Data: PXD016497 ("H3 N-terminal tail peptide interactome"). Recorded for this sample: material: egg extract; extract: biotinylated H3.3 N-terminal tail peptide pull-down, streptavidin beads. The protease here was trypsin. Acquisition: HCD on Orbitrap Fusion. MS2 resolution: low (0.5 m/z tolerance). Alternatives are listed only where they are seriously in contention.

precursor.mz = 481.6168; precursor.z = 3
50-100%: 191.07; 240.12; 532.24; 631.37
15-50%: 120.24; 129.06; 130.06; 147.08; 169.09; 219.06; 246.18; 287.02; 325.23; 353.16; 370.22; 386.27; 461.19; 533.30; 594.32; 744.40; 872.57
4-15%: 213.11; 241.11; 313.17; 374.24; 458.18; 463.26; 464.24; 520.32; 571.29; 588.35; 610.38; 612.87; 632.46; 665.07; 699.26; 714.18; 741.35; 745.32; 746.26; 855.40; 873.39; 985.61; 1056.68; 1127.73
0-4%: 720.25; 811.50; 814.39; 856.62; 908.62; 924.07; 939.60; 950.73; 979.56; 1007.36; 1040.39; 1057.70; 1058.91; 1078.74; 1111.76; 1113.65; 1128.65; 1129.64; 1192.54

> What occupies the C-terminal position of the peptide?
K, that is, lysine.

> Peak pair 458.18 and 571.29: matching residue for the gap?
The spacing comes out at 113.11. That corresponds to leucine or isoleucine (L/I), residue mass 113.08.

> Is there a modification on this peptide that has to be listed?
Modifications to report: none.

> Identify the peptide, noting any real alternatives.
AFPAALQLVASGAVK
Posterior probability: 0.99

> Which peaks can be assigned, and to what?
191.07	a2
532.24	y6
631.37	y7
461.19	y5
120.24	immonium F
129.06	y1-H2O
744.40	y8
219.06	b2
246.18	y2
872.57	y9
147.08	y1
533.30	y6 iso1
374.24	y4
612.87	y13++
571.29	b6
632.46	y7 iso1
458.18	b5
745.32	y8 iso1
985.61	y10
699.26	b7
855.40	y9-NH3
1127.73	y12
1056.68	y11
873.39	y9 iso1
1128.65	y12 iso1
1057.70	y11 iso1

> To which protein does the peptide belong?
Trifunctional purine biosynthetic protein adenosine-3 (gart.L, A0A1L8HCS3), residues 984 to 998.